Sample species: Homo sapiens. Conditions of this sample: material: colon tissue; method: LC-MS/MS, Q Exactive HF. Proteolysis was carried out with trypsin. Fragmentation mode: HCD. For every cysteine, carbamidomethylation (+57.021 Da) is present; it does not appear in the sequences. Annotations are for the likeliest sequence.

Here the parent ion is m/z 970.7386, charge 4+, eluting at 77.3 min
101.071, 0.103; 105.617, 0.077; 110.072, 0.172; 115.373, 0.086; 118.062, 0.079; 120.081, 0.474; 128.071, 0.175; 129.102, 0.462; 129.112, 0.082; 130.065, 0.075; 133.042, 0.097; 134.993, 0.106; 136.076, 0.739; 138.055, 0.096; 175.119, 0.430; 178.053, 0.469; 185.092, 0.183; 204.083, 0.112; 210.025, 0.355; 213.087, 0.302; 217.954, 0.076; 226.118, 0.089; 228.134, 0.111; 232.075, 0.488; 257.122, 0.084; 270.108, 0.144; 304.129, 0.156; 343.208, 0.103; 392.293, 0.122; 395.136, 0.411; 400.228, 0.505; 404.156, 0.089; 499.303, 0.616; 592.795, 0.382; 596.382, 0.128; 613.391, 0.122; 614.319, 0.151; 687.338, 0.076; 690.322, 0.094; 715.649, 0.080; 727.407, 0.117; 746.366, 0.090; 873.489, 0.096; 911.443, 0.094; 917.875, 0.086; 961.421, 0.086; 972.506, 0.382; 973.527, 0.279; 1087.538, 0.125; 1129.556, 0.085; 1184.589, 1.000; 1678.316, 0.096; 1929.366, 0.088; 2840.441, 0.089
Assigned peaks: y1 = 175.12; y3 = 343.21; y4 = 400.23; y5 = 499.30; y6 = 614.32; y7 = 727.41; y10 = 972.51; y11 = 1087.54; y12 = 1184.59; y12++ = 592.80; b2 = 232.08; b3 = 395.14; y21-H2O++ = 1129.56; b6-H2O = 690.32; a2 = 204.08; internal PD-CO = 185.09; internal PD = 213.09; internal PQ = 226.12; internal IN = 228.13; internal PDG = 270.11; imm. Q = 101.07; imm. R = 129.11; imm. C(cam) = 133.04; imm. Y = 136.08
Proposed sequence: ACYLSINPQKDEALETEKVQYTLPDGSTLDVGPAR as its M+1 isotope
Match confidence: high, 90%
Mods: only the fixed ones; Molecular formula: C168H268N44O59S; Monoisotopic mass: 3877.9044 Da; Cleavages seen: 11 of 34; From protein: Beta-centractin (ACTR1B, P42025); Protein positions: 221-255; Protein's organism: Homo sapiens; Observed mass: 3878.925 Da (M+1 peak)